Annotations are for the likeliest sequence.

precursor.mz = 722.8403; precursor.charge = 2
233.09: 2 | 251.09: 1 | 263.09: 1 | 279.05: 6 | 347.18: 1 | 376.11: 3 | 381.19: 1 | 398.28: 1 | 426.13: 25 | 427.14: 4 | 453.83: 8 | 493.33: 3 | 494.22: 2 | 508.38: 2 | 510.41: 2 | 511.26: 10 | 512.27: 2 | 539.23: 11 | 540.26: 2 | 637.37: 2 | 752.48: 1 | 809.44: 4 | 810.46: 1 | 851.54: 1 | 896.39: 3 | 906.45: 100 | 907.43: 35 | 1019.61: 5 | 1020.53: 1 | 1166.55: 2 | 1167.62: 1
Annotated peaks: 508.38: y4 | 637.37: y5 | 809.44: y7 | 906.45: y8 | 453.83: y8^2+ | 1019.61: y9 | 510.41: y9^2+ | 279.05: b2 | 426.13: b3 | 539.23: b4 | 251.09: a2 | 511.26: a4 | 427.14: b3 13C | 540.26: b4 13C | 810.46: y7 13C | 907.43: y8 13C | 1020.53: y9 13C
Suggested sequence: YDFLPGDEYGLR (99%)
Chemical formula: C67H93N15O21
Precursor error: -0.7 ppm
Cleavages seen: 6 of 11
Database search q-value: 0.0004
Neutral mass: 1443.666 Da
Order taken from the database: Y1-D2, G6-D7, Y9-R12

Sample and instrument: The study covers Mesomycoplasma hyopneumoniae 232 and Mycoplasma feriruminatoris. Sample details: strain: 232; material: cells; medium: Hayflick medium without glucose with 0.5% sodium pyruvate; time: 48 h growth. The enzyme used for digestion was trypsin. Data were collected with CID fragmentation on LTQ Orbitrap Velos. Fragment m/z values are accurate only to about 0.5.